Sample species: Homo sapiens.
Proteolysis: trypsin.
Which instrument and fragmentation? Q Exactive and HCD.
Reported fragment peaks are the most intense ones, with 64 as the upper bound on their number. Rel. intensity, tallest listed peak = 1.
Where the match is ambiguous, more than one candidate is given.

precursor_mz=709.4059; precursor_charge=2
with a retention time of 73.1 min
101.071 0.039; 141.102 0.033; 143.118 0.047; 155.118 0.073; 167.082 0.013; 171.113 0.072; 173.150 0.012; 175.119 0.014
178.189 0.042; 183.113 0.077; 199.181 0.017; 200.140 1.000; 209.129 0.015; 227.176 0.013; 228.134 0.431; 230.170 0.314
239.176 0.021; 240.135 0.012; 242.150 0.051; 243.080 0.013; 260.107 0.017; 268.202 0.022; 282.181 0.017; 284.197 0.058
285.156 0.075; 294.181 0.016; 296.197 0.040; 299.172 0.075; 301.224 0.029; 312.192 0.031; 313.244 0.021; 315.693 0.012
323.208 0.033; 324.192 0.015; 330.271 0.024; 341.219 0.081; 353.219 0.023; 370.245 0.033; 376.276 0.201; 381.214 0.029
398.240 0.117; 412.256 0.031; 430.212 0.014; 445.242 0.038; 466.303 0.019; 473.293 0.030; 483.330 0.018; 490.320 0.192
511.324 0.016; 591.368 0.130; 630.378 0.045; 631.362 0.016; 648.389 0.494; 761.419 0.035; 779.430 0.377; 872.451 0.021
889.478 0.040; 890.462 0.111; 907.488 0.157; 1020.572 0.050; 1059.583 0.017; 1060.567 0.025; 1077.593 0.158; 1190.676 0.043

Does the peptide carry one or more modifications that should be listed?
Yep: a TMT 6/10/11-plex tag on K11.

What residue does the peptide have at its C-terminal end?
Lysine, symbol K.

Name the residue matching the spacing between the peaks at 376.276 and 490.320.
The gap equals 114.044 and corresponds to asparagine (N), which has a residue mass of 114.043.

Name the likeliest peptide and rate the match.
NIIGLQMGTNK[TMT6plex] (prob. 99%)

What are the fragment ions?
y1 376.276
y2 490.320
y3 591.368
y4 648.389
y5 779.430
y6 907.488
y7 1020.572
y8 1077.593
y9 1190.676
b2 228.134
b3 341.219
b4 398.240
b5 511.324
y2-17 473.293
y4-18 630.378
y4-17 631.362
y5-18 761.419
y6-18 889.478
y6-17 890.462
y6-18^2 445.242
y8-18 1059.583
y8-17 1060.567
b3-18 323.208
b3-17 324.192
b4-17 381.214
a2 200.140
a4 370.245
a5 483.330
int IG-28 143.118
int IG 171.113
int II-28 199.181
int II 227.176
int LQ 242.150
int QM 260.107
int IIG 284.197
int GLQ 299.172
int IGLQ 412.256
int GLQM 430.212
Q immonium 101.071
intact tag 230.170

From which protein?
Calponin-1 (CNN1, P51911), residues 162 to 172.

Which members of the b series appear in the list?
b2, b3, b4 and b5.

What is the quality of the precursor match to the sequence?
m/z (calc) = 709.4054; error = +0.8 ppm.